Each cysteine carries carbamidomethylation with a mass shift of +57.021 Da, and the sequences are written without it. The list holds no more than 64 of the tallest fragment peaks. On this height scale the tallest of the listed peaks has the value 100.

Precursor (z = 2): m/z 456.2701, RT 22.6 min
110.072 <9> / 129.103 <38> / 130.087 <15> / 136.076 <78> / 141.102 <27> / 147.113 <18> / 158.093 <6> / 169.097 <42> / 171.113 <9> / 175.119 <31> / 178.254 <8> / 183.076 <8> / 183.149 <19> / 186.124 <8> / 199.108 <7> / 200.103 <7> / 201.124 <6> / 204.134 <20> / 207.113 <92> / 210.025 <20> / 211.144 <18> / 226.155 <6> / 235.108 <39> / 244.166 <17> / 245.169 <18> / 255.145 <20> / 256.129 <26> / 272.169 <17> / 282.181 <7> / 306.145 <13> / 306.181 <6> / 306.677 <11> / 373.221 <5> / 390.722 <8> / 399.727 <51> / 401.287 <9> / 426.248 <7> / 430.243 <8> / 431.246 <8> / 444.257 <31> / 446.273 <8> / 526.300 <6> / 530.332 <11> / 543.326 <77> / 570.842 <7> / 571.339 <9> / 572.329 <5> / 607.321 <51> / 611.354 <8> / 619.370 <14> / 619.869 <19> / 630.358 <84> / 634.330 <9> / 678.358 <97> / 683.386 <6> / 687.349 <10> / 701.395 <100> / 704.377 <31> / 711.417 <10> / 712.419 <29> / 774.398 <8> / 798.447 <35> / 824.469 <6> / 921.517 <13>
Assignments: 701.40: y7; 630.36: y6; 543.33: y5; 399.73: y8++; 798.45: y8; 175.12: y1; 256.13: PAS internal; 183.15: a2; 211.14: b2; 272.17: y5++; 306.68: y6-H2O++; 390.72: y8-H2O++; 446.27: y4; 282.18: b3; 683.39: y7-H2O; 158.09: y1-NH3; 526.30: y5-NH3
Top candidate: LPASPATVR (0.99)
Modified residues: none
Calculated mass: 910.5236 Da
Share of listed intensity explained: 35%
Measured neutral mass: 910.526 Da
Order taken from the database: A6-V8

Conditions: The sample is from Moorella thermoacetica ATCC 39073. Sample conditions: strain: ATCC 39073. Protease: trypsin. MS/MS on Orbitrap Fusion Lumos, fragmentation by HCD.